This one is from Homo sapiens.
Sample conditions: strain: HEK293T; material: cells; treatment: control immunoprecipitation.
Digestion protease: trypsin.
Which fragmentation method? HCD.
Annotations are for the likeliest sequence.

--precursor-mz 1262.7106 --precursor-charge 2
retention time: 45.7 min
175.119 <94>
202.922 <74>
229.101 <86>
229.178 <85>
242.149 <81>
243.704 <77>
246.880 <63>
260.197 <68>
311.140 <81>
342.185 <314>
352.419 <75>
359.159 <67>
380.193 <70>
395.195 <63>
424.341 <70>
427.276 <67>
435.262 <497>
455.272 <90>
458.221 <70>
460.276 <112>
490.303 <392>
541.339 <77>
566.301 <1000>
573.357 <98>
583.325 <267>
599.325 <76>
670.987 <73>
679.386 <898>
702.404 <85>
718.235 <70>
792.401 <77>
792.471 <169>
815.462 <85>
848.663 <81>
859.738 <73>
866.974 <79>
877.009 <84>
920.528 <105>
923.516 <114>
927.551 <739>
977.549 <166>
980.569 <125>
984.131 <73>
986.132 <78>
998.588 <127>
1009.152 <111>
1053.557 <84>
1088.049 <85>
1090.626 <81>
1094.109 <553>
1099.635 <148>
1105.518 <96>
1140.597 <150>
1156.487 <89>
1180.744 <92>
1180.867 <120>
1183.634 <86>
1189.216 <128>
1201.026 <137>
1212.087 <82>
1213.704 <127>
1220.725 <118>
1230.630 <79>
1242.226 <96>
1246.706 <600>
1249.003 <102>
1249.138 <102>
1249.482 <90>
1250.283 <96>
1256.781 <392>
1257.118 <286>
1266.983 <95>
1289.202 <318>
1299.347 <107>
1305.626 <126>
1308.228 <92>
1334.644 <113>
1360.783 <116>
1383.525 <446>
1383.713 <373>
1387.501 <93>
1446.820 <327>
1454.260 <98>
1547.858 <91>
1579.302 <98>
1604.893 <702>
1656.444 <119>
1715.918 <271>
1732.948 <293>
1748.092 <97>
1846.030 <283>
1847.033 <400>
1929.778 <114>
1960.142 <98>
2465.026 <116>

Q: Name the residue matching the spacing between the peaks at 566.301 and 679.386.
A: The interval measures 113.085 and matches leucine or isoleucine (L/I), residue mass 113.084.

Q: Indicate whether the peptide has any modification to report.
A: Yes, specifically cyclisation to pyroglutamate on the N-terminus.

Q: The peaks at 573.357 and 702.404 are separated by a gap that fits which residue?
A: Peak-to-peak difference 129.047; matches glutamate (E), residue mass 129.043.

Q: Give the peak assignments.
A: 260.197 -> y2 +IK, 460.276 -> y4 +AE, 573.357 -> y5 +I, 702.404 -> y6 +E, 927.551 -> y8 +PK, 998.588 -> y9 +A, 1099.635 -> y10 +T, 1246.706 -> y11 +F, 1446.820 -> y13 +SI, 1547.858 -> y14 +T, 1604.893 -> y15 +G, 1732.948 -> y16 +Q, 866.974 -> y16(2+), 1846.030 -> y17 +L, 923.516 -> y17(2+), 1094.109 -> y20(2+) +PML, 435.262 -> b4, 566.301 -> b5 +M, 679.386 -> b6 +L, 792.471 -> b7 +L, 920.528 -> b8 +Q, 977.549 -> b9 +G, 980.569 -> y9-18, 1715.918 -> y16-17, 229.101 -> internal-PM, 242.149 -> internal-LQ, 342.185 -> internal-LPM, 455.272 -> internal-LLPM, 583.325 -> internal-PMLLQ, 1847.033 -> y17+i

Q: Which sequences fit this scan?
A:
1. [Gln->pyro-Glu]-QLLPMLLQGTSIFTAPKEIAEIK, firm

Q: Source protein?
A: Helicase MOV-10 (MOV10, Q9HCE1), residues 302 to 324.

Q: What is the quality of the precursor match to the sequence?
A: By calculation the m/z is 1262.7084, which means an error of +1.7 ppm.